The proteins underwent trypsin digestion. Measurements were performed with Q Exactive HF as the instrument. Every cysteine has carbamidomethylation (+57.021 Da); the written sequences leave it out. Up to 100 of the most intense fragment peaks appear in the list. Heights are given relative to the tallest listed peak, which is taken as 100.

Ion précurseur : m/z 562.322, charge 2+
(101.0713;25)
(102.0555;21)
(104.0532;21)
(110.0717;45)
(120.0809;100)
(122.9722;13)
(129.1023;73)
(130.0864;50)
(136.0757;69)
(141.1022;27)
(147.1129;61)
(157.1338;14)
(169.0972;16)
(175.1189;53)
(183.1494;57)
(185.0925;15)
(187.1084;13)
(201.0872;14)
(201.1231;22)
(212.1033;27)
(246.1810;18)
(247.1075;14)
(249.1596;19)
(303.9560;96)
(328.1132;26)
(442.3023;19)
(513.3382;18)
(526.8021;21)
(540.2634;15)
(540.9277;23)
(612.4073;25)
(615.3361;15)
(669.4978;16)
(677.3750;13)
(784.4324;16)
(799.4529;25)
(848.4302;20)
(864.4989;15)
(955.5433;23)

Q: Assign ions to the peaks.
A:
y1-H2O 129.1023
y1-NH3 130.0864
a2 141.1022
y1 147.1129
b2 169.0972
y2 246.1810
int PDD 328.1132
y4 442.3023
y5 513.3382
y10^2 526.8021
int PDDLV 540.2634
y6 612.4073
y9 955.5433

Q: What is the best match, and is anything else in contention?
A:
1) APDDLVAPVVK (99%)